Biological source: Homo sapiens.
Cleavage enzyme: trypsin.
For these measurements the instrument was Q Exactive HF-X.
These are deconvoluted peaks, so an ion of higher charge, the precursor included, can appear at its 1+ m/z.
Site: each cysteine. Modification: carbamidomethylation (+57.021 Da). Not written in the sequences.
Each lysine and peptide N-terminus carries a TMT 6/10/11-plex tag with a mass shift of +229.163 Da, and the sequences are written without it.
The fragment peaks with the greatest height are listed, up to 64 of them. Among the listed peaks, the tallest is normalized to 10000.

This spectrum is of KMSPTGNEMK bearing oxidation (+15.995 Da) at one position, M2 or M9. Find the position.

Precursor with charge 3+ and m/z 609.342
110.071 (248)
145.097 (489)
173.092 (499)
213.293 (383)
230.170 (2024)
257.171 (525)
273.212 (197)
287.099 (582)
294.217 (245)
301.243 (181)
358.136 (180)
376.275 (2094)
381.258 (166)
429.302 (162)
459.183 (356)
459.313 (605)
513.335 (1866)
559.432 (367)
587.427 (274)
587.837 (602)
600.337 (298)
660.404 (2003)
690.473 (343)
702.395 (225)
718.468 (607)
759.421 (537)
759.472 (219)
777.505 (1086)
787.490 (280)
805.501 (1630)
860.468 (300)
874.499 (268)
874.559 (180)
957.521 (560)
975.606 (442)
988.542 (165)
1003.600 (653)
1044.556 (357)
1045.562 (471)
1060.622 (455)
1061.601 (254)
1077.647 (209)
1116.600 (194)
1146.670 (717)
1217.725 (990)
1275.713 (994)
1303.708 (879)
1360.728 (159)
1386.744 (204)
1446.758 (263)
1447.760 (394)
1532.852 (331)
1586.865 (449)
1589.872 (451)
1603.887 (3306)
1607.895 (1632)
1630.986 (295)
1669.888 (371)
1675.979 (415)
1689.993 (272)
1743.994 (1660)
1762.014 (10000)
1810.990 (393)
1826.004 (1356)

The modification sits at M9, so the peptide is KMSPTGNEM[+15.9949]K. The assignment to M9 agrees with b(3) at 805.501, b(5) at 1003.600 and b(8) at 1303.708, while the assignment to M2 does not.

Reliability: confident, 99%
Marked peaks: {"cleaved tag": 230.170, "b(1) 2+": 294.217, "y(1)": 376.275, "y(2)-CH4SO": 459.313, "a(1)": 559.432, "b(1)": 587.427, "b(7) 2+": 587.837, "a(2)": 690.473, "y(4)-CH4SO": 702.395, "b(2)": 718.468, "y(5)-CH4SO": 759.421, "a(3)": 777.505, "b(3)-H2O": 787.490, "b(3)": 805.501, "y(6)-CH4SO": 860.468, "y(7)-CH4SO": 957.521, "a(5)": 975.606, "b(5)": 1003.600, "y(8)-CH4SO": 1044.556, "b(6)": 1060.622, "a(8)": 1275.713, "b(8)": 1303.708, "b(9)-CH4SO": 1386.744, "prec": 1826.004}